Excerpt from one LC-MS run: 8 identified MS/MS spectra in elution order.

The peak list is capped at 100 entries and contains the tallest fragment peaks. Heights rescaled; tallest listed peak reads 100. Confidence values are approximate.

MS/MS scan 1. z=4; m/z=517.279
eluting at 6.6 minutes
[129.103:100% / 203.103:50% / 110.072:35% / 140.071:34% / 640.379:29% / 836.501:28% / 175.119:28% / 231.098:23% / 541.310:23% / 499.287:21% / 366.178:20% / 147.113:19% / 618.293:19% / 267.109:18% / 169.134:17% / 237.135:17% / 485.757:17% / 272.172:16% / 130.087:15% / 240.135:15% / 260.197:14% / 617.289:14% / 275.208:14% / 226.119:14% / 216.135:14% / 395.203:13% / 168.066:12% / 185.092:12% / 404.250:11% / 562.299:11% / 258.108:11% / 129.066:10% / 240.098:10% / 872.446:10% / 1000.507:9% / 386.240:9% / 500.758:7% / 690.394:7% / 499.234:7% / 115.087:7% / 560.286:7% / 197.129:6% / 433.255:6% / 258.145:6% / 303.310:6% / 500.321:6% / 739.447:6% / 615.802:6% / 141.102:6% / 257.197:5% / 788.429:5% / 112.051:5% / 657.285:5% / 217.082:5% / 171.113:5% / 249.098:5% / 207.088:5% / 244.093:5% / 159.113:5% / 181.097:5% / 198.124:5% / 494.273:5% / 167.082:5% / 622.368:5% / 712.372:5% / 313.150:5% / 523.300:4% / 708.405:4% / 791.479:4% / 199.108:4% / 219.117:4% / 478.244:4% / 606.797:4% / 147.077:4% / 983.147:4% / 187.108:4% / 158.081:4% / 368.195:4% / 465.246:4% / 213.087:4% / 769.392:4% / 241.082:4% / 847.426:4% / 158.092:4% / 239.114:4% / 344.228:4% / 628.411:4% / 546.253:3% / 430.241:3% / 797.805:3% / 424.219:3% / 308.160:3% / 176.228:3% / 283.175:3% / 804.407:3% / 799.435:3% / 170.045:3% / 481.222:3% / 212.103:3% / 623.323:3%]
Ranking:
1. TESKKPQSSEQPVVHEKK 99%
Chemical formula: C88H148N26O31
Fragment matches: imm H = 110.072 | y1-H2O+ = 129.103 | y1-NH3+ = 130.087 | y1+ = 147.113 | a2+ = 203.103 | b2-H2O+ = 213.087 | b2+ = 231.098 | y2-H2O+ = 257.197 | y2+ = 275.208 | internal PQS = 313.150 | internal SKK = 344.228 | internal VHE = 366.178 | y3-H2O+ = 386.240 | internal HEK = 395.203 | y3+ = 404.250 | internal PVVH = 433.255 | internal VVHE = 465.246 | b9-H2O++ = 478.244 | internal VHEK = 494.273 | y4-H2O+ = 523.300 | y4+ = 541.310 | internal PVVHE = 562.299 | b11-H2O++ = 606.797 | b11++ = 615.802 | y5-H2O+ = 622.368 | y5+ = 640.379 | internal PQSSEQ = 657.285 | internal PVVHEK = 690.394 | y6+ = 739.447 | b7+ = 799.435 | y7+ = 836.501

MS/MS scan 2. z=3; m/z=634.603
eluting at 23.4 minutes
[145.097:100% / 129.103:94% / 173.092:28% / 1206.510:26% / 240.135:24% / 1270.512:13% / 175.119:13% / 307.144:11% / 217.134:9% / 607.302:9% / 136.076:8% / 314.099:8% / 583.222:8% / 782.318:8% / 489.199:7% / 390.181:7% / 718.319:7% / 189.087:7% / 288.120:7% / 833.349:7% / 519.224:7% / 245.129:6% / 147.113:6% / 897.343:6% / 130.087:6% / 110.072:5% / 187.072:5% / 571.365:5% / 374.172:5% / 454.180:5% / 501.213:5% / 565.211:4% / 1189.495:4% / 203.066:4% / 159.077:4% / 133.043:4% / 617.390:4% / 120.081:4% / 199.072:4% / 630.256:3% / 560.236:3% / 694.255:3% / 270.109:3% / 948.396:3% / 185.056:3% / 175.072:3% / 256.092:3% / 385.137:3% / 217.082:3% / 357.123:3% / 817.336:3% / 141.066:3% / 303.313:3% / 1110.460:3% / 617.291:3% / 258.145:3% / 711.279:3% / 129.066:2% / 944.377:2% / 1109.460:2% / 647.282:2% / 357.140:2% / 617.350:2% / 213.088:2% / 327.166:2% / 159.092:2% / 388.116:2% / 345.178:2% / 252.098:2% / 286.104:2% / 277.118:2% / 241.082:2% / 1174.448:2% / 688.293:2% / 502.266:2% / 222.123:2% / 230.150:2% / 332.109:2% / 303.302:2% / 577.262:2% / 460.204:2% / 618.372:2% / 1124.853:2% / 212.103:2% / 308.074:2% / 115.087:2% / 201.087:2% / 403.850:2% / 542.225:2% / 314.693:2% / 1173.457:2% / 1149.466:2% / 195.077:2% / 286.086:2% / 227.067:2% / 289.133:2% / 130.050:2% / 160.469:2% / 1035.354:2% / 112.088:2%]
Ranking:
1. TADSEKPFEDAQEM[Oxidation]C[Carbamidomethyl]K 99%
Chemical formula: C77H120N20O32S2
Fragment matches: imm F = 120.081 | y1-H2O+ = 129.103 | y1-NH3+ = 130.087 | imm C(cam) = 133.043 | a2+ = 145.097 | y1+ = 147.113 | b2+ = 173.092 | b3-H2O+ = 270.109 | b3+ = 288.120 | y2-H2O+ = 289.133 | y2+ = 307.144 | internal DSE-H2O = 314.099 | internal SEK-H2O = 327.166 | internal DSE = 332.109 | internal SEK = 345.178 | b4-H2O+ = 357.140 | internal PFE = 374.172 | y3-CH4SO+ = 390.181 | y3+ = 454.180 | internal DSEK = 460.204 | internal PFED = 489.199 | internal EKPF = 502.266 | y4-CH4SO+ = 519.224 | internal PFEDA = 560.236 | y4-H2O+ = 565.211 | y4+ = 583.222 | y5-CH4SO+ = 647.282 | internal PFEDAQ = 688.293 | y5-NH3+ = 694.255 | y5+ = 711.279 | y6-CH4SO+ = 718.319 | y6+ = 782.318 | y7-CH4SO+ = 833.349 | y7+ = 897.343 | y9-CH4SO+ = 1109.460 | y9-CH4SO+ isotope = 1110.460 | y9+ = 1173.457 | y10-CH4SO+ = 1206.510 | y10+ = 1270.512

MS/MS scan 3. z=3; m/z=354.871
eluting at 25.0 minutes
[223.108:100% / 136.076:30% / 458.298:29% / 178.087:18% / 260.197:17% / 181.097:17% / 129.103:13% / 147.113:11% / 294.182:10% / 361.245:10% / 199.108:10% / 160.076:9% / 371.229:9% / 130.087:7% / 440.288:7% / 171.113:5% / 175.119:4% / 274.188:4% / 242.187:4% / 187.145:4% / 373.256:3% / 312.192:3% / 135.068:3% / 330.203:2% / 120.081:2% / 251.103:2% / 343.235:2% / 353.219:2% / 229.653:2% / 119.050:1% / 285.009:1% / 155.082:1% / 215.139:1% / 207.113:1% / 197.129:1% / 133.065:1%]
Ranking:
1. KFVEGEVVR 90%
Chemical formula: C48H79N13O14
Fragment matches: imm F = 120.081 | y1+ = 175.119 | y2+ = 274.188 | y3+ = 373.256

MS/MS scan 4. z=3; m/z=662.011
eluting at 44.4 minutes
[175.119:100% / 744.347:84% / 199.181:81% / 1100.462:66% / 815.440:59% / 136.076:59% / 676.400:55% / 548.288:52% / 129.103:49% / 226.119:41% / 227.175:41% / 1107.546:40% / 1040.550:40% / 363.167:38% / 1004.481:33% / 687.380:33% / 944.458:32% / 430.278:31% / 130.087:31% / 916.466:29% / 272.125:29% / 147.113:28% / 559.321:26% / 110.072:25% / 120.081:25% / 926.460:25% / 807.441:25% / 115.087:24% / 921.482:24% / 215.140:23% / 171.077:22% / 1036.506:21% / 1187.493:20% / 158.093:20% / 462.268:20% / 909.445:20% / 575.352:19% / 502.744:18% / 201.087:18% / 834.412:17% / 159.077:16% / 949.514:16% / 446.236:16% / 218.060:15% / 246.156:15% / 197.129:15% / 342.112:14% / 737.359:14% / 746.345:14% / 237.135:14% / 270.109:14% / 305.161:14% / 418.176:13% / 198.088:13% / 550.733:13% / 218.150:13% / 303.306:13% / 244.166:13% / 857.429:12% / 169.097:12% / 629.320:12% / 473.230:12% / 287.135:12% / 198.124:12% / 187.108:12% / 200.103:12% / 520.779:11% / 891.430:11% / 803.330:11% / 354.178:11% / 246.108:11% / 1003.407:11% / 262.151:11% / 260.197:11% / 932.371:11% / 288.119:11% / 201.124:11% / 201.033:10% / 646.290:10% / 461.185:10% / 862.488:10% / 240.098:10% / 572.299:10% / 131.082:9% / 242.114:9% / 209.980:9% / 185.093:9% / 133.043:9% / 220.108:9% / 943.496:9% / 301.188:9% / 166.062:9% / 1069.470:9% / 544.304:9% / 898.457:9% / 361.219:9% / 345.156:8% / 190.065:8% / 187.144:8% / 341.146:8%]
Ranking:
1. MRGQVGDLSPQQQEALAR 99%
Chemical formula: C81H138N28O28S
Fragment matches: y1-NH3+ = 158.093 | y1+ = 175.119 | y2+ = 246.156 | internal VGD = 272.125 | internal PQQ = 354.178 | y4+ = 430.278 | b4+ = 473.230 | y9++ = 520.779 | a5+ = 544.304 | y5+ = 559.321 | b5+ = 572.299 | b6+ = 629.320 | y6+ = 687.380 | b7+ = 744.347 | y7+ = 815.440 | b8+ = 857.429 | a9+ = 916.466 | b9-H2O+ = 926.460 | y8+ = 943.496 | b9+ = 944.458 | y9+ = 1040.550
Probable second peptide in the scan: GC[Carbamidomethyl]ADNMTLTVSR, 2+, precursor 662.80. Ions: b2+ = 218.060 | y2+ = 262.151 | y3+ = 361.219 | y4+ = 462.268 | y5+ = 575.352 | y6+ = 676.400 | y7+ = 807.441 | y8+ = 921.482 | y9+ = 1036.506 | y10+ = 1107.546

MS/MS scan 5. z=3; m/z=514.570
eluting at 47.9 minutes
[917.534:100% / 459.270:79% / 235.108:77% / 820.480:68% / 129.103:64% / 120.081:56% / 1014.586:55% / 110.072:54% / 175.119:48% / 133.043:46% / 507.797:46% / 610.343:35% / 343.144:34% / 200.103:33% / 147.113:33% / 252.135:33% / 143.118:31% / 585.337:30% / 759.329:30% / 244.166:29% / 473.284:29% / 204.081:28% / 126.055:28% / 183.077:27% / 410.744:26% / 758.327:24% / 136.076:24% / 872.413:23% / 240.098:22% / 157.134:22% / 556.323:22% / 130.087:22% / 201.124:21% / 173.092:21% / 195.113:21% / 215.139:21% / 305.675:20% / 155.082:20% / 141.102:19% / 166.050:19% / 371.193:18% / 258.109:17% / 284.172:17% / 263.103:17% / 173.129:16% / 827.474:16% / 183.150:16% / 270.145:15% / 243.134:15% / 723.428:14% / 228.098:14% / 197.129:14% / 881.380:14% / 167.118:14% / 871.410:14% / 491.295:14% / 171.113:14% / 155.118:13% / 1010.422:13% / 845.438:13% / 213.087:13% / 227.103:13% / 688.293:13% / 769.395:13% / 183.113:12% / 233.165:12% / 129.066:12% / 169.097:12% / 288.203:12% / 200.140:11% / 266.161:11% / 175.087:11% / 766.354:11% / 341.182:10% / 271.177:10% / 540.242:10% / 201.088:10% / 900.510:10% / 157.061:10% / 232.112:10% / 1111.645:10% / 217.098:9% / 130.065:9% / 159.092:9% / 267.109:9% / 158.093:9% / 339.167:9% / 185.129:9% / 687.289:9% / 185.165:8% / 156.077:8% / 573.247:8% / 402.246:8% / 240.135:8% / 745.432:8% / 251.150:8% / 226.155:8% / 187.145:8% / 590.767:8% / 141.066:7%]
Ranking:
1. DFVGLEDC[Carbamidomethyl]DKSTR 90%
Chemical formula: C63H100N18O25S
Fragment matches: imm F = 120.081 | imm C(cam) = 133.043 | y1-NH3+ = 158.093 | y1+ = 175.119 | a2+ = 235.108 | b2+ = 263.103 | y4-H2O+ = 473.284 | y4+ = 491.295 | y10++ = 590.767 | y6+ = 766.354 | y7+ = 881.380 | y8+ = 1010.422
Probable second peptide in the scan: LSC[Carbamidomethyl]APPPPIHAINR, 3+, precursor 514.95. Ions: b2+ = 201.124 | y3+ = 402.246 | y5+ = 610.343 | y6+ = 723.428 | y7+ = 820.480 | y8+ = 917.534 | y9+ = 1014.586 | y10+ = 1111.645

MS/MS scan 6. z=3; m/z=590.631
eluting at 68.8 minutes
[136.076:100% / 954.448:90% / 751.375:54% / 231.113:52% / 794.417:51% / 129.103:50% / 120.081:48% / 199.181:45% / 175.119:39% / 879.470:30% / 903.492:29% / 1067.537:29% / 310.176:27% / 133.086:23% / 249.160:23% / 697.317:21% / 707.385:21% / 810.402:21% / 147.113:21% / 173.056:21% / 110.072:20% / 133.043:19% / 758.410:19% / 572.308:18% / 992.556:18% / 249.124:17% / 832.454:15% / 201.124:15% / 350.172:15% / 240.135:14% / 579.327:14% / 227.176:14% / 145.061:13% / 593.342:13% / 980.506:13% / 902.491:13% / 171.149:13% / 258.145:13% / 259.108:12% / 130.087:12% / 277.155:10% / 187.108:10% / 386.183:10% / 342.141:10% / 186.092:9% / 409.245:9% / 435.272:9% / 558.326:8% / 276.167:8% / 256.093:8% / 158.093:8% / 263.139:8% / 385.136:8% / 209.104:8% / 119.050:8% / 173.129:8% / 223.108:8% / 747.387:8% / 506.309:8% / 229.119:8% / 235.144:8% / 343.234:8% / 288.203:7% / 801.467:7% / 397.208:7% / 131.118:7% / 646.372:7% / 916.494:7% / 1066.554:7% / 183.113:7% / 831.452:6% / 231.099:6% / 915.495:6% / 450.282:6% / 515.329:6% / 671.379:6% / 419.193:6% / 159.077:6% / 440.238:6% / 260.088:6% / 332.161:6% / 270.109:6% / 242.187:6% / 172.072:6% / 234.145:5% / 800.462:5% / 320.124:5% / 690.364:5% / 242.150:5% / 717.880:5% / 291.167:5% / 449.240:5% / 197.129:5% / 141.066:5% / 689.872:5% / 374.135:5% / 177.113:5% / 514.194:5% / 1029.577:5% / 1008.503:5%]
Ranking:
1. EFDGTEVLKGDEFKR 99%
Chemical formula: C78H120N20O27
Fragment matches: imm F = 120.081 | y1-NH3+ = 158.093 | y1+ = 175.119 | a2+ = 249.124 | b2-H2O+ = 259.108 | b3-H2O+ = 374.135 | y7++ = 440.238 | y3+ = 450.282 | y4+ = 579.327 | y12++ = 689.872 | y13++ = 747.387 | y6+ = 751.375 | y7+ = 879.470 | y8+ = 992.556
Probable second peptide in the scan: IYAGQMAVLGR, 2+, precursor 589.82. Ions: b2+ = 277.155 | y5+ = 515.329 | y6+ = 646.372 | y8+ = 831.452 | y9+ = 902.491

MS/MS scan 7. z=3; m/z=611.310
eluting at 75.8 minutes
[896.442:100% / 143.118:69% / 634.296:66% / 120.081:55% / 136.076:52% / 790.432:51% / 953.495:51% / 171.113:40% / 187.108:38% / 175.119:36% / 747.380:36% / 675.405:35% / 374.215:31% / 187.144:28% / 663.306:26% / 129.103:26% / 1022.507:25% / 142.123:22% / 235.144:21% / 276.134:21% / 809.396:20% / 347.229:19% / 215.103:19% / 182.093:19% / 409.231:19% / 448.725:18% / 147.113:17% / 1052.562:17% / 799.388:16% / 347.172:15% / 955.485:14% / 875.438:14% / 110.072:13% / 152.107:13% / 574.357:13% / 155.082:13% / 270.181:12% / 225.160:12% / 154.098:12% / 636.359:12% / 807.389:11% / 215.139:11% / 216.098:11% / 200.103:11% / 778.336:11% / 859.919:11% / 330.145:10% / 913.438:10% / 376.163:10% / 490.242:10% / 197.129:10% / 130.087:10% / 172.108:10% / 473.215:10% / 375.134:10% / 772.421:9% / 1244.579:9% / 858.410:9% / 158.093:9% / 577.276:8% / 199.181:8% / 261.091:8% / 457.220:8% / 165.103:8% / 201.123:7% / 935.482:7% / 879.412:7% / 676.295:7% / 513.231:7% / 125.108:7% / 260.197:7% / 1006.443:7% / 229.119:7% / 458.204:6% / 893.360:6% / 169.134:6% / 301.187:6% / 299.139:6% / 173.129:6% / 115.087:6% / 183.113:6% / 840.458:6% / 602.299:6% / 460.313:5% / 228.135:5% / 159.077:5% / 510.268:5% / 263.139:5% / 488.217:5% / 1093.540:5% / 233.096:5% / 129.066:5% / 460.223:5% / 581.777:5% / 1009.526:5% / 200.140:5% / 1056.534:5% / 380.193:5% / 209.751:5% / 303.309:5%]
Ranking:
1. LTGGLLDRLDDSSDQAR 90%
Chemical formula: C74H126N24O30
Fragment matches: y1-NH3+ = 158.093 | y1+ = 175.119 | a2+ = 187.144 | b2-H2O+ = 197.129 | b2+ = 215.139 | y3+ = 374.215 | y10++ = 581.777 | y6+ = 663.306 | y7+ = 778.336 | y15++ = 809.396 | y16++ = 859.919 | y8+ = 893.360 | y9+ = 1006.443

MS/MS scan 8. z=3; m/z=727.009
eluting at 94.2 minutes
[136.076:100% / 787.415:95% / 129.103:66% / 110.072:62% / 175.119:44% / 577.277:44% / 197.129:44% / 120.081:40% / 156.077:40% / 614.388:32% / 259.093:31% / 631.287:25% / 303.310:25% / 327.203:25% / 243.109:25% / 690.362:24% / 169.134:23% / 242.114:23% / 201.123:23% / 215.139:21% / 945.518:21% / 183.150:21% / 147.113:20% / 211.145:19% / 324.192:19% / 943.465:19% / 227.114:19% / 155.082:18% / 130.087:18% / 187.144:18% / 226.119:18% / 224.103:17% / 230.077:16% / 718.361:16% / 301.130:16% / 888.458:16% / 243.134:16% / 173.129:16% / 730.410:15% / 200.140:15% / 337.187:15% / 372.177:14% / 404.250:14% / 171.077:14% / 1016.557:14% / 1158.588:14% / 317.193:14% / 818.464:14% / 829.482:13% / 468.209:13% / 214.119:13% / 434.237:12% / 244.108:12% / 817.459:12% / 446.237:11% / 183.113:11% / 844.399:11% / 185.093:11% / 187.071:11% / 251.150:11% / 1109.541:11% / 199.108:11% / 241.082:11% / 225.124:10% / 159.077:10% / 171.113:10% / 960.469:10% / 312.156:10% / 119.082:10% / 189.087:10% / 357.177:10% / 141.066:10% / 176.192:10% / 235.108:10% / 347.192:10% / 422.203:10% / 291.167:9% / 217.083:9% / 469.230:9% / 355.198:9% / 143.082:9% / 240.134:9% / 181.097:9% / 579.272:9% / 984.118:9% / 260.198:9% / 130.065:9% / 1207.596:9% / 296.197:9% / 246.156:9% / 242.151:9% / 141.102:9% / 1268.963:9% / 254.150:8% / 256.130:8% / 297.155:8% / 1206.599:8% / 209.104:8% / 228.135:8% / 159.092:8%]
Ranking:
1. GANLEEVNDEGYTPLMEAAR 90%
Chemical formula: C91H143N25O35S
Fragment matches: imm Y = 136.076 | y1+ = 175.119 | b3+ = 243.109 | y2+ = 246.156 | y3+ = 317.193 | internal NLE = 357.177 | internal LEE = 372.177 | y4+ = 446.237 | b5-NH3+ = 468.209 | y5+ = 577.277 | y6+ = 690.362 | y7+ = 787.415 | y8+ = 888.458

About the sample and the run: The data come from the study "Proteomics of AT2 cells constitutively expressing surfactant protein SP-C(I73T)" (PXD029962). Source species: Mus musculus. Recorded for this sample: strain: C57BL/6J; material: isolated lung alveolar type 2 cells; genotype: wild type (WT/CreERT). Protease used: trypsin. Measured on Q Exactive HF (HCD).